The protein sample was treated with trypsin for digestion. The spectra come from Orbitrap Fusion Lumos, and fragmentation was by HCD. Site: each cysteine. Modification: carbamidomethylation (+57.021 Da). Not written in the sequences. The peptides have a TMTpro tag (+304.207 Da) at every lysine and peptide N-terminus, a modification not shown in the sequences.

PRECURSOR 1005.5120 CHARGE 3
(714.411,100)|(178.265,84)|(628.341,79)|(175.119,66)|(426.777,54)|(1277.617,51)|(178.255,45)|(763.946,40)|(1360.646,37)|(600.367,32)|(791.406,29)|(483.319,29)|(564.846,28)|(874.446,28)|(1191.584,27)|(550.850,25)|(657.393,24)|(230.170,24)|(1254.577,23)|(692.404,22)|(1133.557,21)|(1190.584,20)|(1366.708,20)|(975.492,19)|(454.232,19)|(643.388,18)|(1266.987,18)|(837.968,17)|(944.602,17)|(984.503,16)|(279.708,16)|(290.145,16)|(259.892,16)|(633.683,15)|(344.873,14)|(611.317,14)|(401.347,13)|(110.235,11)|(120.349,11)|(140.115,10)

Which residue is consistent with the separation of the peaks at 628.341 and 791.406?
The interval measures 163.065 and matches tyrosine (Y), residue mass 163.063.

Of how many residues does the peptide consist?
Peptide length = 22 residues.

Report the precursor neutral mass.
In daltons, 3013.514, from (m/z − 1.00728) × 3.

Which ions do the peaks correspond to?
175.119	y1 +R
290.145	y2 +D
628.341	y6
791.406	y7 +Y
1254.577	y12
426.777	b2++ +KD
483.319	b3++ +L
564.846	b4++ +Y
600.367	b5++ +A
657.393	b6++ +N
714.411	b7++ +N
763.946	b8++ +V
611.317	y6-NH3
874.446	y8-CH4SO
975.492	y9-CH4SO
1133.557	y11-CH4SO
1190.584	y12-CH4SO
1277.617	y13-CH4SO
454.232	internal PGIAD
1191.584	y12-CH4SO iso1

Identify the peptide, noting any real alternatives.
KDLYANNVM[Oxidation]SGGTTM[Oxidation]YPGIADR
Confidence: 99%